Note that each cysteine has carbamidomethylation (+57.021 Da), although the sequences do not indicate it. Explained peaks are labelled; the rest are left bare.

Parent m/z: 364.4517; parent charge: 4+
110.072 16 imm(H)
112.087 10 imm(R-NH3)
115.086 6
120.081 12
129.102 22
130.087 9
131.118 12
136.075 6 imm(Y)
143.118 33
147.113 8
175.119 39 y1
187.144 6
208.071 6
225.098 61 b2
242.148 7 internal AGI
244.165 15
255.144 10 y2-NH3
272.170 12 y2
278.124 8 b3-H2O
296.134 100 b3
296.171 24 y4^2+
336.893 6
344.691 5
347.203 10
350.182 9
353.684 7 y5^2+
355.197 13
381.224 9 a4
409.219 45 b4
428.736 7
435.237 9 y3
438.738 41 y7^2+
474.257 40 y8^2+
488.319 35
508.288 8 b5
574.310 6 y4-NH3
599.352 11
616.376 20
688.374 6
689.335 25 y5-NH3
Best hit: SHALVAGIDRYPR
Reliability: confident, 99%
Not ruled out: none found
Mods: none
Formula: C64H103N21O18
Calculated mass: 1453.7790 Da
Error: -0.9 ppm
Matched intensity: 66%
Observed mass: 1453.778 Da
Residues the ladder does not order: S1-H2, G7-I8

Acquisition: Sample source (organism): Homo sapiens. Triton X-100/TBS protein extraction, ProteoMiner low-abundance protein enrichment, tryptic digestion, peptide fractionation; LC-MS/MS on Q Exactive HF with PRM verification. Experimental condition: material: colon tissue; method: LC-MS/MS, Q Exactive HF. Fragmentation used: HCD.